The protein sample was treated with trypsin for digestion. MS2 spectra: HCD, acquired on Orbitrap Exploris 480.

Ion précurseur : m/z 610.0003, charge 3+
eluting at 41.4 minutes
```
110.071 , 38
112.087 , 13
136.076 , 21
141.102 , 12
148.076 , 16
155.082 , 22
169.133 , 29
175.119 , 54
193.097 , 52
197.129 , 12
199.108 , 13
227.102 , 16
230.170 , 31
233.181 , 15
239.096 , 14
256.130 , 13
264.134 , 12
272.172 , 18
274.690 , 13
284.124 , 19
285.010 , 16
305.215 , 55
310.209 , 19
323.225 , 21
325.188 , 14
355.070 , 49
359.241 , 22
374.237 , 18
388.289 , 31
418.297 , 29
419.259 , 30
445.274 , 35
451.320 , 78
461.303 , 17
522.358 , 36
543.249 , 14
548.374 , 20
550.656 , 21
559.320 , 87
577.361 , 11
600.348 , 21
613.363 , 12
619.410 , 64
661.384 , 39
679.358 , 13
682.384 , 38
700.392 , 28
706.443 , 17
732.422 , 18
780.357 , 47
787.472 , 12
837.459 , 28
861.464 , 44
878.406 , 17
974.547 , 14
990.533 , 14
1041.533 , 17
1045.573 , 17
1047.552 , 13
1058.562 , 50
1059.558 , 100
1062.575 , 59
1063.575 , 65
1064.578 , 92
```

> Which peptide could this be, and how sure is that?
[TMTpro]-S[Phospho]APASPVQSPAK[TMTpro], firm

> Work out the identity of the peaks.
* 256.130 = internal-PAS
* 305.215 = intact tag
* 310.209 = y3²⁺
* 325.188 = internal-PVQ
* 445.274 = b2-H3PO4
* 451.320 = y1
* 522.358 = y2
* 543.249 = b2
* 613.363 = b4-H3PO4
* 619.410 = y3
* 700.392 = b5-H3PO4
* 706.443 = y4
* 780.357 = b5-H2O
Apparently also in the isolation window: [TMTpro]-LQDAEIAR (2+, m/z 610.35): y1 175.119, y3 359.241, y5 559.320, b3 661.384, b4 732.422, b5 861.464, b6 974.547